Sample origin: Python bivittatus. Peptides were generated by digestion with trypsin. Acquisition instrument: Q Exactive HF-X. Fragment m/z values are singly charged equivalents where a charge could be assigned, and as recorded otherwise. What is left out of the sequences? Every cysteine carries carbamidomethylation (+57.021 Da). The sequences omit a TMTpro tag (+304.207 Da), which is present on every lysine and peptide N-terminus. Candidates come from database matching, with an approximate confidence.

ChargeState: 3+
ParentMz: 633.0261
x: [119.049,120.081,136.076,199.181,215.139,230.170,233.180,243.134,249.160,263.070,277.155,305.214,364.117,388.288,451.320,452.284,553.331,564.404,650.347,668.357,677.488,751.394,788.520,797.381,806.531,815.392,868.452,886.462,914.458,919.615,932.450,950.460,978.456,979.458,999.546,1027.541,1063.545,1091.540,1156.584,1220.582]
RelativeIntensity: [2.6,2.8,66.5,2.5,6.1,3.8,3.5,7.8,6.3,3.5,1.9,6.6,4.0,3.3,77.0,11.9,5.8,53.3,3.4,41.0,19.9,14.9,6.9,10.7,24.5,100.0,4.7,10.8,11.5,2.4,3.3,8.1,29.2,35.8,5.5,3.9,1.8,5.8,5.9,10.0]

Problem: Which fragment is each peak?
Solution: 451.320: y1+ +K | 564.404: y2+ +I | 677.488: y3+ +L | 806.531: y4+ +E | 919.615: y5+ +I | 452.284: b1+ +F | 553.331: b2+ +T | 668.357: b3+ +D | 815.392: b4+ +M[Oxidation] | 978.456: b5+ +Y | 1091.540: b6+ +I | 1220.582: b7+ +E | 788.520: y4-H2O+ | 650.347: b3-H2O+ | 751.394: b4-CH4SO+ | 797.381: b4-H2O+ | 914.458: b5-CH4SO+ | 1027.541: b6-CH4SO+ | 1156.584: b7-CH4SO+ | 950.460: a5+ | 1063.545: a6+ | 215.139: int IE-CO | 243.134: int IE | 249.160: int YI-CO | 263.070: int DM[Oxidation] | 277.155: int YI | 364.117: int TDM[Oxidation] | 120.081: imm F | 136.076: imm Y | 305.214: tag ion | 979.458: b5+ isotope

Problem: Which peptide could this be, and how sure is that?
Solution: FTDM[Oxidation]YIELIK (firm, 99%)

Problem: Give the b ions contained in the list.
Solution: b1, b2, b3, b4, b5, b6 and b7.

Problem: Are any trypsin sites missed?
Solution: No missed sites.